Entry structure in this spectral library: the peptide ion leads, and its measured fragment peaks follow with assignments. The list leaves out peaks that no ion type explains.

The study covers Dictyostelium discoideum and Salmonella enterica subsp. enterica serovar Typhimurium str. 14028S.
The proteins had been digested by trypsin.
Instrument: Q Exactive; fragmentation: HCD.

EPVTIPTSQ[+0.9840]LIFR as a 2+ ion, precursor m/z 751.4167
<peaks>
> 102.055 [2] [a1]
> 120.081 [4] [imm. F]
> 169.133 [3] [int PV-CO]
> 173.128 [6] [int VT-CO]
> 175.119 [7] [y1]
> 183.112 [16] [int VT-H2O]
> 187.143 [5] [int TI-CO]
> 197.128 [7] [int PV]
> 199.107 [5] [a2]
> 201.123 [6] [int VT]
> 209.091 [7] [b2-H2O]
> 215.139 [2] [int TI]
> 227.101 [3] [b2]
> 298.175 [4] [a3]
> 308.159 [3] [b3-H2O]
> 326.172 [2] [b3]
> 409.206 [19] [b4-H2O]
> 427.218 [4] [b4]
> 481.768 [7] [y8++]
> 522.290 [4] [b5-H2O]
> 528.268 [3] [int PTSQ[+0.9840]L]
> 548.355 [3] [y4]
> 641.350 [2] [int PTSQ[+0.9840]LI]
> 764.429 [2] [y6]
> 865.474 [4] [y7]
> 944.519 [3] [y8-H2O]
> 945.506 [3] [y8-NH3]
> 962.527 [100] [y8]
> 1075.611 [7] [y9]
> 1176.657 [9] [y10]
> 1275.718 [3] [y11]
</peaks>
How sure: firm, 98%

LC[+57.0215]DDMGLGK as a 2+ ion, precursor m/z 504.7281
<peaks>
> 129.102 [56] [y1-H2O]
> 130.086 [24] [y1-NH3]
> 133.043 [16] [imm. C(cam)]
> 147.112 [42] [y1]
> 186.123 [13] [y2-H2O]
> 204.134 [48] [y2]
> 246.127 [19] [a2]
> 274.121 [25] [b2]
> 317.217 [36] [y3]
> 419.121 [41] [int DDMG]
> 448.186 [16] [y8++]
> 602.294 [9] [y6-H2O]
> 620.305 [30] [y6]
> 692.231 [10] [b6]
> 735.331 [100] [y7]
> 878.340 [10] [y8-NH3]
> 895.360 [97] [y8]
</peaks>
How sure: firm, 99%

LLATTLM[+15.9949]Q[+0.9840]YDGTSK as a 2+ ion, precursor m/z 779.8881
<peaks>
> 129.102 [34] [y1-H2O]
> 130.086 [23] [y1-NH3]
> 136.075 [31] [imm. Y]
> 147.112 [27] [y1]
> 159.077 [6] [int GT]
> 173.091 [6] [int AT]
> 185.092 [8] [int TT-H2O]
> 187.143 [38] [int TL-CO]
> 197.129 [6] [int TL-H2O]
> 199.180 [100] [a2]
> 203.102 [6] [int TT]
> 215.138 [23] [int TL]
> 227.174 [79] [b2]
> 234.144 [8] [y2]
> 298.212 [19] [b3]
> 392.213 [26] [y4]
> 507.237 [15] [y5]
> 670.294 [8] [y6]
> 770.868 [6] [precursor-H2O++]
> 799.336 [21] [y7]
> 946.383 [33] [y8]
> 1041.456 [8] [y9-H2O]
> 1059.449 [23] [y9]
> 1096.510 [8] [y10-CH4SO]
> 1160.502 [23] [y10]
> 1197.558 [8] [y11-CH4SO]
> 1261.533 [16] [y11]
> 1268.584 [16] [y12-CH4SO]
> 1332.574 [23] [y12]
</peaks>
How sure: firm, 99%